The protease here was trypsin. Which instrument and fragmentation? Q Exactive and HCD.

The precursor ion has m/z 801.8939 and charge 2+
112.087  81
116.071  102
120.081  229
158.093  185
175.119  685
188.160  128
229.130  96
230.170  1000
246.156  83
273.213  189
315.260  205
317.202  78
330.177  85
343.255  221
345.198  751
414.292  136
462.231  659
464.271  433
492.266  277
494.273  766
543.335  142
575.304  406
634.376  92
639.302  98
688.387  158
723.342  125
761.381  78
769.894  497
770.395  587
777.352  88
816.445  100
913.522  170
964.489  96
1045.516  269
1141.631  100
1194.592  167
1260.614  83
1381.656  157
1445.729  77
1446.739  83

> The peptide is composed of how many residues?
It has 12 residues.

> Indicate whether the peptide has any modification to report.
Yes, list a TMT 6/10/11-plex tag on the N-terminus and oxidation on M3.

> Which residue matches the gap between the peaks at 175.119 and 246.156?
Gap: 71.037 | Match: alanine (A) | Residue mass: 71.037

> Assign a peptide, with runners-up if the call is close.
(+229.16)-DFM(+15.99)IQGGDFTAR - secure

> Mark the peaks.
230.170 = cleaved tag, 494.273 = y4, 345.198 = b1, 175.119 = y1, 770.395 = parent-CH4SO²⁺ isotope, 769.894 = parent-CH4SO²⁺, 464.271 = a2, 575.304 = b3-CH4SO, 492.266 = b2, 1045.516 = b8-CH4SO, 120.081 = imm F, 158.093 = y1-NH3, 1194.592 = y11-CH4SO, 688.387 = b4-CH4SO, 723.342 = y7, 816.445 = b5-CH4SO, 639.302 = b3, 964.489 = y9, 229.130 = y2-NH3, 330.177 = y3-NH3, 246.156 = y2, 112.087 = imm R-NH3, 317.202 = a1
Another precursor seems to contribute: (+229.16)-IAEQELLDASER [z=2] - 414.292 = b2, 462.231 = y4, 543.335 = b3, 913.522 = b6, 1141.631 = b8, 1260.614 = y11